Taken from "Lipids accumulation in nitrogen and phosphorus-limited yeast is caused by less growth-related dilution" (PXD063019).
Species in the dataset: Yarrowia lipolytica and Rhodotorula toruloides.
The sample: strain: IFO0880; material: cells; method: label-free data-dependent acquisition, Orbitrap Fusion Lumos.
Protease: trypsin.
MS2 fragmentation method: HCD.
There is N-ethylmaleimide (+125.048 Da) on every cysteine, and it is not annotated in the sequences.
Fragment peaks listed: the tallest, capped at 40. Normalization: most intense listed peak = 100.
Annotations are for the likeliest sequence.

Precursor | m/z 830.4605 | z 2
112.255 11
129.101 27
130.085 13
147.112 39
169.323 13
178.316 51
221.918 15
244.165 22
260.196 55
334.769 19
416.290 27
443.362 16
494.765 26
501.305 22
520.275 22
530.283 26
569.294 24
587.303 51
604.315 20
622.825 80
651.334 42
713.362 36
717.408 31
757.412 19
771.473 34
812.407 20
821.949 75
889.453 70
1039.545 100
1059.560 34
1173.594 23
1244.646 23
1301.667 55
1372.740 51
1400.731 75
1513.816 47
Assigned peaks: 147.112 (y1), 260.196 (y2), 416.290 (y4), 771.473 (y8), 604.315 (b5), 717.408 (b6), 889.453 (b8), 494.765 (b9^2+), 1059.560 (b10), 530.283 (b10^2+), 1173.594 (b11), 587.303 (b11^2+), 1244.646 (b12), 622.825 (b12^2+), 1301.667 (b13), 651.334 (b13^2+), 1400.731 (b14), 1513.816 (b15), 757.412 (b15^2+), 129.101 (y1-H2O), 130.085 (y1-NH3), 1372.740 (y14-NH3), 821.949 (precursor-NH3^2+)
Candidates: {"RNVYAIGDVANAGVIK": "99%"}
Chemical formula: C73H122N22O22; Calculated monoisotopic mass: 1658.9104 Da; Precursor error: -2.4 ppm; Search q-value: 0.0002; Precursor neutral mass: 1658.906 Da